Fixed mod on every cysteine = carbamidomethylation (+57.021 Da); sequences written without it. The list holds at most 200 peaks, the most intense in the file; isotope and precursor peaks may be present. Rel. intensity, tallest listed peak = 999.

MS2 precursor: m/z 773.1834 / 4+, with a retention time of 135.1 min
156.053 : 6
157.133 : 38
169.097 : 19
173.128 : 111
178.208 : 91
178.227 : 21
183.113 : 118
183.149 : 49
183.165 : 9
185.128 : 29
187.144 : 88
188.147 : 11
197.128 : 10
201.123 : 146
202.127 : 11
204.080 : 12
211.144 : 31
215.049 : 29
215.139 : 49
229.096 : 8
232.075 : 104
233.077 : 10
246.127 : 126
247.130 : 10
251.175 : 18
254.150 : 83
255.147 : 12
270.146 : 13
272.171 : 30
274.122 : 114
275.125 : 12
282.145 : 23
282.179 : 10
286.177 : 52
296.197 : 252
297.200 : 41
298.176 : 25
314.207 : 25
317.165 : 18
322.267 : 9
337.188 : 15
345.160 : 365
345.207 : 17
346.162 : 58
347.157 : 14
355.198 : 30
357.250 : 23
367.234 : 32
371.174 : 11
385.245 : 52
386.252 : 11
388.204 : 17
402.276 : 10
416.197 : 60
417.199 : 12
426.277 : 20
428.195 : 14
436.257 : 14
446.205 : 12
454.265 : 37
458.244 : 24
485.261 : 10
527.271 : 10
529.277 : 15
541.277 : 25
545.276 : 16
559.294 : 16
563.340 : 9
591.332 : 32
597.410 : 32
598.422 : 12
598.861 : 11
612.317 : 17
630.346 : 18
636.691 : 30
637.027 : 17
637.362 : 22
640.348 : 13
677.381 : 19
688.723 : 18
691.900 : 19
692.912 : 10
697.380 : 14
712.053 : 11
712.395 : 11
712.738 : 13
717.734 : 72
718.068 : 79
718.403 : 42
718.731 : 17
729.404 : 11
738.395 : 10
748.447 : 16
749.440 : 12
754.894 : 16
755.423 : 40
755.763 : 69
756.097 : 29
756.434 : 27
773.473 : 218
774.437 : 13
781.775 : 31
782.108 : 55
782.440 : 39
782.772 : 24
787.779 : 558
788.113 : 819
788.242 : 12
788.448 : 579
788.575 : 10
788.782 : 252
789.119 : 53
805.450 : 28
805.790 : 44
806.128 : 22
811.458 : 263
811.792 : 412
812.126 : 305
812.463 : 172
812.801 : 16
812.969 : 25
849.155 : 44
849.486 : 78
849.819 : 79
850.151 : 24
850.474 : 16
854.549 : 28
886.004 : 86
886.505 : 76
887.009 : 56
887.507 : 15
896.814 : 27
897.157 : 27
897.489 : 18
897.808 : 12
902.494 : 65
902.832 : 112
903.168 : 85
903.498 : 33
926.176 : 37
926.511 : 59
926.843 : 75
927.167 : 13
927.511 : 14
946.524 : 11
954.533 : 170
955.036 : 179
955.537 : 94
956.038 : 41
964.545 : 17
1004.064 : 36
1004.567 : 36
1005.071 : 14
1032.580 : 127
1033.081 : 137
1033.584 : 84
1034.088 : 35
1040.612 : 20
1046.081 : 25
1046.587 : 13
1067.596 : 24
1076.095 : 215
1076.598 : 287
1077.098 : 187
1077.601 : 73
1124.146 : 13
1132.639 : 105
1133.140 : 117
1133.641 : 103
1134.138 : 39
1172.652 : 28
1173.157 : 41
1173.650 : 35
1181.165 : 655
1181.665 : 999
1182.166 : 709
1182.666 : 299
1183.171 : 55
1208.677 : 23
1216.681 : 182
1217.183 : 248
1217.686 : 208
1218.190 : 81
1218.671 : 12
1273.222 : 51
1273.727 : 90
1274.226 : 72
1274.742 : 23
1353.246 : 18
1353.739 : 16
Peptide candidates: {"VTLACLAPLSGVHFQLWRGEKELLVPR": "99%"}
Calculated monoisotopic mass: 3088.7008 Da | Share of listed intensity explained: 89% | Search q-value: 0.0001 | Measured neutral mass: 3088.704 Da
Labelled peaks: 157.133 int. LA-CO | 169.097 int. AP | 173.128 a2 | 183.113 b2-H2O | 183.149 int. PL-CO | 185.128 int. LA | 187.144 int. TL-CO | 188.147 int. TL-CO iso1 | 197.128 int. VP | 201.123 b2 | 202.127 b2 iso1 | 204.080 int. AC-CO | 211.144 int. PL | 215.139 int. TL | 232.075 int. AC | 233.077 int. AC iso1 | 246.127 int. CL-CO | 247.130 int. CL-CO iso1 | 255.147 y2-NH3 | 272.171 y2 | 274.122 int. CL | 275.125 int. CL iso1 | 282.179 int. LAP | 286.177 int. TLA | 296.197 b3-H2O | 297.200 b3-H2O iso1 | 298.176 int. PLS | 314.207 b3 | 345.160 int. LAC | 346.162 int. LAC iso1 | 355.198 int. PLSG | 357.250 a4 | 367.234 b4-H2O | 385.245 b4 | 416.197 int. ACLA | 417.199 int. ACLA iso1 | 446.205 int. TLAC | 454.265 int. PLSGV | 458.244 int. LACL | 527.271 b5-H2O | 545.276 b5 | 597.410 y5 | 598.861 y10^2+ | 636.691 y15^3+ | 637.027 y15^3+ iso1 | 637.362 y15^3+ iso2 | 640.348 b6-H2O | 688.723 y17^3+ | 691.900 y11^2+ | 717.734 y18^3+ | 718.068 y18^3+ iso1 | 718.403 y18^3+ iso2 | 718.731 y18^3+ iso3 | 729.404 b7 | 748.447 y12^2+ | 755.423 y19^3+ | 755.763 y19^3+ iso1 | 756.097 y19^3+ iso2 | 756.434 y19^3+ iso3 | 787.779 y20^3+ | 788.113 y20^3+ iso1 | 788.448 y20^3+ iso2 | 788.782 y20^3+ iso3 | 811.458 y21^3+ | 811.792 y21^3+ iso1 | 812.126 y21^3+ iso2 | 812.463 y21^3+ iso3 | 849.155 y22^3+ | 849.486 y22^3+ iso1 | 849.819 y22^3+ iso2 | 850.151 y22^3+ iso3 | 854.549 y7 | 886.004 y14^2+ | 886.505 y14^2+ iso1 | 887.009 y14^2+ iso2 | 887.507 y14^2+ iso3 | 902.494 y23^3+ | 902.832 y23^3+ iso1 | 903.168 y23^3+ iso2 | 903.498 y23^3+ iso3 | 926.176 y24^3+ | 926.511 y24^3+ iso1 | 926.843 y24^3+ iso2 | 954.533 y15^2+ | 955.036 y15^2+ iso1 | 955.537 y15^2+ iso2 | 956.038 y15^2+ iso3 | 1004.064 y16^2+ | 1004.567 y16^2+ iso1 | 1005.071 y16^2+ iso2 | 1032.580 y17^2+ | 1033.081 y17^2+ iso1 | 1033.584 y17^2+ iso2 | 1034.088 y17^2+ iso3 | 1040.612 y9 | 1076.095 y18^2+ | 1076.598 y18^2+ iso1 | 1077.098 y18^2+ iso2 | 1077.601 y18^2+ iso3 | 1132.639 y19^2+ | 1133.140 y19^2+ iso1 | 1133.641 y19^2+ iso2 | 1134.138 y19^2+ iso3 | 1172.652 y20-NH3^2+ | 1173.157 y20-NH3^2+ iso1 | 1173.650 y20-NH3^2+ iso2 | 1181.165 y20^2+ | 1181.665 y20^2+ iso1 | 1182.166 y20^2+ iso2 | 1182.666 y20^2+ iso3 | 1216.681 y21^2+ | 1217.183 y21^2+ iso1 | 1217.686 y21^2+ iso2 | 1218.190 y21^2+ iso3 | 1273.222 y22^2+ | 1273.727 y22^2+ iso1 | 1274.226 y22^2+ iso2 | 1353.246 y23^2+ | 1353.739 y23^2+ iso1

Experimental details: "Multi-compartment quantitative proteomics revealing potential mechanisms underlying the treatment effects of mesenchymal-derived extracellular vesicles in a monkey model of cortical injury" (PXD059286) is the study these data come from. Material from Macaca mulatta was analysed. Experimental condition: material: depleted plasma; health: cortical injury of primary motor cortex; time: 14 days after injury (before second infusion). The protease here was trypsin. For these measurements the instrument was Orbitrap Fusion Lumos and fragmentation was done by HCD.